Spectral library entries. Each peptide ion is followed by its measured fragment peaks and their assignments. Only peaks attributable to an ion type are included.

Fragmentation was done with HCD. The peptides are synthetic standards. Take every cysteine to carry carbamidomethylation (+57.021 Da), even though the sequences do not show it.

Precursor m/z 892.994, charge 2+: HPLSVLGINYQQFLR
110.0713 | 515 imm H
120.0805 | 27 imm F
136.0751 | 28 imm Y
158.0918 | 57 y1-NH3
175.1188 | 219 y1
183.1488 | 177 int(PL-CO)
211.1437 | 108 int(PL)
235.1191 | 809 b2
280.1654 | 111 int(PLS-H2O)
298.1771 | 147 int(PLS)
330.1919 | 1000 b3-H2O
417.2223 | 78 b4-H2O
691.3813 | 52 y5
854.4596 | 72 y6
883.9887 | 299 p-H2O²⁺
884.4818 | 359 p-NH3²⁺
968.4978 | 147 y7
1081.5823 | 91 y8
1138.6044 | 384 y9
1251.6764 | 248 y10
1350.7408 | 136 b12
1420.7417 | 58 y12-NH3
1437.7831 | 378 y12
1550.8688 | 237 y13
1647.9174 | 169 y14
Confidence: 99%

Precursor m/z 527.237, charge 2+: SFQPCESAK
101.0710 | 177 imm Q
120.0804 | 24 imm F
147.1125 | 13 y1
207.1125 | 471 a2
218.1491 | 11 y2
235.1071 | 232 b2
276.1321 | 30 int(FQ)
305.1807 | 48 y3
335.1700 | 12 a3
346.1559 | 23 y6²⁺
363.1656 | 95 b3
369.1222 | 32 int(PCE-H2O)
387.1298 | 12 int(PCE)
401.1811 | 234 y7-H2O²⁺
410.1858 | 38 y7²⁺
434.2250 | 35 y4
475.2067 | 11 y8-NH3²⁺
483.7208 | 11 y8²⁺
518.7206 | 27 p-NH3²⁺
545.2031 | 15 int(PCESA)
594.2580 | 34 y5
673.2931 | 20 y6-H2O
691.3069 | 1000 y6
801.3558 | 47 y7-H2O
802.3396 | 177 y7-NH3
819.3657 | 151 y7
Confidence: 99%

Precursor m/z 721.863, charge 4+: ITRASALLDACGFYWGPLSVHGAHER
110.0713 | 734 imm H
120.0807 | 1000 imm F
127.0865 | 180 int(GP-CO)
133.0429 | 361 imm C(cam)
136.0757 | 939 imm Y
155.0811 | 228 int(GP)
157.1326 | 125 int(AL-CO)
159.0913 | 519 imm W
173.1275 | 98 int(LS-CO)
175.1187 | 488 y1
183.1491 | 352 int(PL-CO)
185.1274 | 85 int(AL)
187.0702 | 106 int(DA)
197.1268 | 99 b2-H2O
199.1796 | 124 int(LL-CO)
201.1225 | 205 int(LS)
211.1435 | 216 int(PL)
215.1390 | 225 b2
218.0578 | 120 int(CG)
227.1743 | 84 int(LL)
229.1163 | 177 int(LD)
268.1641 | 93 int(GPL)
298.1752 | 77 int(PLS)
304.1602 | 80 y2
353.6737 | 144 y6²⁺
365.1280 | 210 int(CGF)
441.2186 | 107 y3
471.2715 | 92 b9²⁺
512.2584 | 97 y4
551.7878 | 192 y10²⁺
569.2784 | 423 y5
580.3004 | 323 y11²⁺
600.3475 | 395 b6
664.8281 | 132 y12-NH3²⁺
673.3434 | 175 y12²⁺
685.4385 | 212 a7
706.3364 | 597 y6
713.4322 | 616 b7
798.5153 | 84 a8
805.4110 | 227 y7
826.5038 | 136 b8
892.4373 | 348 y8
941.5422 | 500 b9
1005.5173 | 142 y9
1012.5789 | 137 b10
1102.5638 | 200 y10
1159.5952 | 378 y11
1229.6229 | 79 b12
1345.6716 | 87 y12
Confidence: 99%

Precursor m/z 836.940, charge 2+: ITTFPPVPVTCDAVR
120.0808 | 191 imm F
158.0930 | 24 y1-NH3
175.1190 | 197 y1
187.1437 | 70 a2
195.1129 | 57 int(PP)
197.1294 | 300 b2-H2O
215.1383 | 124 b2
221.1279 | 110 int(TF-CO)
249.1227 | 48 int(TF)
294.1791 | 264 int(PPV)
298.1754 | 507 b3-H2O
345.2249 | 306 y3
459.2306 | 167 y8²⁺
605.8149 | 385 y11²⁺
721.3295 | 108 y6
820.4006 | 48 y7
917.4489 | 917 y8
1016.5229 | 135 y9
1113.5690 | 527 y10
1192.6138 | 52 y11-H2O
1193.6025 | 106 y11-NH3
1210.6235 | 1000 y11
Confidence: 99%

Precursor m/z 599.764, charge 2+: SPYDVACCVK
129.1018 | 33 y1-H2O
130.0858 | 30 y1-NH3
136.0754 | 327 imm Y
147.1125 | 116 y1
157.0968 | 377 a2
185.0916 | 360 b2
233.1281 | 40 int(PY-CO)
246.1804 | 36 y2
251.1017 | 39 int(YD-CO)
261.1225 | 54 int(PY)
279.0967 | 117 int(YD)
330.1442 | 29 b3-H2O
348.1542 | 174 b3
368.6772 | 15 y6²⁺
376.1493 | 79 int(PYD)
378.1639 | 42 int(YDV)
406.2108 | 94 y3
420.1361 | 10 int(CCV)
445.1697 | 27 b4-H2O
449.2019 | 16 int(YDVA)
463.1808 | 365 b4
475.2184 | 20 int(PYDV)
491.1737 | 11 int(VACC)
498.7168 | 11 y8-H2O²⁺
507.7209 | 245 y8²⁺
534.2527 | 92 a5
544.2401 | 41 b5-H2O
546.2531 | 12 int(PYDVA)
556.2476 | 1000 y9²⁺
562.2491 | 225 b5
566.2408 | 263 y4
590.7573 | 219 p-H2O²⁺
615.2761 | 38 b6-H2O
633.2862 | 85 b6
637.2775 | 778 y5
736.3456 | 458 y6
793.3169 | 24 b7
851.3729 | 801 y7
953.3424 | 30 b8
1014.4351 | 745 y8
1111.4930 | 14 y9
Confidence: 99%

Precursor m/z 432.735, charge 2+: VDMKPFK
120.0802 | 37 imm F
129.1021 | 246 y1-H2O
130.0856 | 90 y1-NH3
147.1131 | 248 y1
187.1075 | 235 a2
215.1025 | 590 b2
260.1418 | 71 int(MK)
294.1812 | 35 y2
325.6880 | 830 y5²⁺
346.1438 | 27 b3
373.2213 | 38 y3-H2O
383.2015 | 580 y6²⁺
391.2346 | 376 y3
423.7322 | 357 p-H2O²⁺
424.2265 | 239 p-NH3²⁺
519.3298 | 162 y4
650.3693 | 880 y5
718.3632 | 181 b6
747.3895 | 109 y6-H2O
765.3956 | 1000 y6
Confidence: 99%